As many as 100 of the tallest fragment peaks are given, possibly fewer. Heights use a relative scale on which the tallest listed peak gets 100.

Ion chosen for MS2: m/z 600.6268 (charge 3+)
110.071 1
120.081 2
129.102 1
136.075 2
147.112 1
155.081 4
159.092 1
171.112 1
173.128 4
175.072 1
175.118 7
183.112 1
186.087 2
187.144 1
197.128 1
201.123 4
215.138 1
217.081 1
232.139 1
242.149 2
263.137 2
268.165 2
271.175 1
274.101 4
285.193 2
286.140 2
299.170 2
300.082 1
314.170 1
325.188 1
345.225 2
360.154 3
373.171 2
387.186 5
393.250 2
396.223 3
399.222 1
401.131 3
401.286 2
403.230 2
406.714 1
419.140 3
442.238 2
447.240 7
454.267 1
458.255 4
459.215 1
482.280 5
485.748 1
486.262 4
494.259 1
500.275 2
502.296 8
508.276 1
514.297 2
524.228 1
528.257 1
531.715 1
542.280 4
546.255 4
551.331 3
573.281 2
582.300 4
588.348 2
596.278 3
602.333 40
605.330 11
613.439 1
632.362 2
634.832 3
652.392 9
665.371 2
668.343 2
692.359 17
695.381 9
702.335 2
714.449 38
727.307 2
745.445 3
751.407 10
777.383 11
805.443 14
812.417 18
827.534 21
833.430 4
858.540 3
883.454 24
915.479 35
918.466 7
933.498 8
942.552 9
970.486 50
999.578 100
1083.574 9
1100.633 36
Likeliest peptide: DSDTLANLSAC[Carbamidomethyl]GLHLGR 0.99
Modifications: carbamidomethylation on C11
Chemical formula: C73H122N24O27S
Calculated monoisotopic mass: 1798.8632 Da
Precursor mass error: -2.6 ppm
Backbone bonds with an ion: 11 of 16
Measured neutral mass: 1798.859 Da
Order not fixed by the main ion series: D1-T4, A6-N7, G12-L13
Fragment assignments:
immonium H 110.071
a2+ 175.072
y1+ 175.118
y2+ 232.139
int. LAN 299.170
b3-H2O+ 300.082
y3+ 345.225
b4-H2O+ 401.131
y7++ 406.714
b4+ 419.140
y8++ 442.238
y4+ 482.280
y9++ 485.748
y10++ 542.280
y12++ 634.832
y6+ 652.392
y7+ 812.417
y8+ 883.454
y9+ 970.486
y10+ 1083.574

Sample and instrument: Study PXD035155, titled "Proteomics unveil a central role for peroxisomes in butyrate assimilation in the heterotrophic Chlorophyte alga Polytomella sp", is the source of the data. Species of origin: Polytomella sp. SAG 198.80. Conditions of this sample: strain: SAG 198.80; material: cells; medium: HBP medium with butyrate (1 gC/L); time: exponential growth phase. Protease used: trypsin. Source instrument: Q Exactive HF.